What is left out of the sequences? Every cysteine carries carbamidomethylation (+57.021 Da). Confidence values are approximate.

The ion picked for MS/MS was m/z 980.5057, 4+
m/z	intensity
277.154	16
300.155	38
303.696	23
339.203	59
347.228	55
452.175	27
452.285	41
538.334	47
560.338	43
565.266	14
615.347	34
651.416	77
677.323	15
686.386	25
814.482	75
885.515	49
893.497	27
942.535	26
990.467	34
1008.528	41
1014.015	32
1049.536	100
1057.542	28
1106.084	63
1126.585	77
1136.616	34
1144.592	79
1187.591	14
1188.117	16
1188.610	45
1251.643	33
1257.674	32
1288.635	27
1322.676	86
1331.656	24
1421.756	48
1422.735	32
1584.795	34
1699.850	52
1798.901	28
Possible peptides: {"KAPQILYAGN[Deamidated]SISSNYLADLVDYVADKDFSVNVISK": "95%"}
PTMs: deamidation on N10
Elemental formula: C177H276N42O58
Calculated mass: 3917.9939 Da
Mass error: -0.0 ppm
Share of listed intensity explained: 90%
Backbone bonds with an ion: 23 of 35
Protein: Glucose-6-phosphate isomerase (pgi, Q9X670)
Location: 110-145
Order not shown by the fragments: K1-I5, S13-N15, D19-L20, F29-V31, N32-V33, I34-K36
Fragment ions: 277.15 = int. LY | 300.16 = int. LAD | 339.20 = int. PQI | 347.23 = y(3) | 452.18 = int. SSNY | 452.29 = int. PQIL | 538.33 = b(5) | 560.34 = y(5) | 615.35 = int. PQILY | 651.42 = b(6) | 686.39 = int. PQILYA | 814.48 = b(7) | 885.52 = b(8) | 893.50 = y(8) | 942.54 = b(9) | 1008.53 = y(9) | 1014.02 = y(18)²⁺ | 1049.54 = y(19)²⁺ | 1057.54 = b(10) | 1106.08 = y(20)²⁺ | 1126.59 = b(11)-H2O | 1136.62 = y(10) | 1144.59 = b(11) | 1187.59 = y(21)²⁺ | 1251.64 = y(11) | 1257.67 = b(12) | 1322.68 = y(12) | 1331.66 = y(24)²⁺ | 1421.76 = y(13) | 1422.74 = y(26)-H2O²⁺ | 1584.80 = y(14) | 1699.85 = y(15) | 1798.90 = y(16)

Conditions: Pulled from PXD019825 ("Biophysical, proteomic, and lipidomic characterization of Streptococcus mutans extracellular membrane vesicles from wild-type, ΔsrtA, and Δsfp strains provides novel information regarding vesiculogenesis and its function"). Sample species: Streptococcus mutans serotype C. The digestion used trypsin. The instrument was Q Exactive HF.